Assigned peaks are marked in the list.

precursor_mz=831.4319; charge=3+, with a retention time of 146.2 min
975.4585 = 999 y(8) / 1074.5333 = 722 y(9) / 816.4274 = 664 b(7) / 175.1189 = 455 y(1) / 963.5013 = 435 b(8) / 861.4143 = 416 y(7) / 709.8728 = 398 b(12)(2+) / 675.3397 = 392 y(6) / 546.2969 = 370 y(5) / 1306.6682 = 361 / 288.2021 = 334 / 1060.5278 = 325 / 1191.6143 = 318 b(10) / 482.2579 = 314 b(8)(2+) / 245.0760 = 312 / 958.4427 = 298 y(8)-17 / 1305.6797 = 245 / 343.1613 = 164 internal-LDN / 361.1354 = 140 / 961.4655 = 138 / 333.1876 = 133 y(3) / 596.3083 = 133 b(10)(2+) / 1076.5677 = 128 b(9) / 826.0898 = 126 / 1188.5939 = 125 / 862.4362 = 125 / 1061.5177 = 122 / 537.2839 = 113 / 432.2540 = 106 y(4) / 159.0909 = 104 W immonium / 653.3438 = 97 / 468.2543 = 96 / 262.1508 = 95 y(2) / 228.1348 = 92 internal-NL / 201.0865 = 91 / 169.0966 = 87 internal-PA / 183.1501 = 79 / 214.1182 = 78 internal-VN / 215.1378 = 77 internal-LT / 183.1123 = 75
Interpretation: RPAYLTNFLDNLVNWENVASR (prob. 90%)
PTMs: none
Formula: C112H170N32O33
Mass error: +5.2 ppm
Explained intensity: 71%
Stretches of unproven order: R1-N7, N11-L12

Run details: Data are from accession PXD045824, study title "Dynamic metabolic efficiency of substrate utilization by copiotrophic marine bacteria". Species in the dataset: Alteromonas macleodii and Ruegeria pomeroyi DSS-3. Recorded for this sample: strain: DSS-3; material: cells; medium: acetate. Proteins were proteolysed with trypsin. Measured on Orbitrap Fusion.